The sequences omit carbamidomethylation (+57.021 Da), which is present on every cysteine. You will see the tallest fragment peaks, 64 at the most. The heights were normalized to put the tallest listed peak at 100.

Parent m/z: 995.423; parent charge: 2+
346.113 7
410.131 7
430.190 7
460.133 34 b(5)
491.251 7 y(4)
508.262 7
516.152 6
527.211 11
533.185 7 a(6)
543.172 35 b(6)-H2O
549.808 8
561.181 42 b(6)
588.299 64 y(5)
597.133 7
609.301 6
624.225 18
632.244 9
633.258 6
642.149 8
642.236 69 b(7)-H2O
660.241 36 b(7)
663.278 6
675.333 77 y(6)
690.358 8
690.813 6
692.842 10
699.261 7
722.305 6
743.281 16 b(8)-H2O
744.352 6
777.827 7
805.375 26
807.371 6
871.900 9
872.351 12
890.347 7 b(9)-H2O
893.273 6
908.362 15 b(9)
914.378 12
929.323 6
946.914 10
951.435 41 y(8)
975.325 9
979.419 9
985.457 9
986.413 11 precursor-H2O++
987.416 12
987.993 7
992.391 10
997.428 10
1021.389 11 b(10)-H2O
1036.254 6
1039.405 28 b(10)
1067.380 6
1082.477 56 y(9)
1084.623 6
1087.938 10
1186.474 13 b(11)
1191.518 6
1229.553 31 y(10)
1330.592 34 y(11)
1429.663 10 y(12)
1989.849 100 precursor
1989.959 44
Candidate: DDGGDTVTFMFESPTQDK (99%)
Modified residues: none
Theoretical neutral mass: 1988.8310 Da
Explained intensity: 65%
Source protein: Proliferating cellular nuclear antigen 1 (PCNA, Q9M7Q7)
Cleavage: one end was not made by the enzyme
Order not shown by the fragments: D1-D5, T15-K18

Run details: Sample species: Arabidopsis thaliana. Conditions of this sample: material: flower buds; genotype: pPCNA1-PCNA1-TagRFP expressing; treatment: pull-down with RFP-Trap; extract: formaldehyde cross-linked RFP-Trap immunoprecipitate. Digestion was done with trypsin. Tandem mass spectra were obtained on timsTOF Pro 2.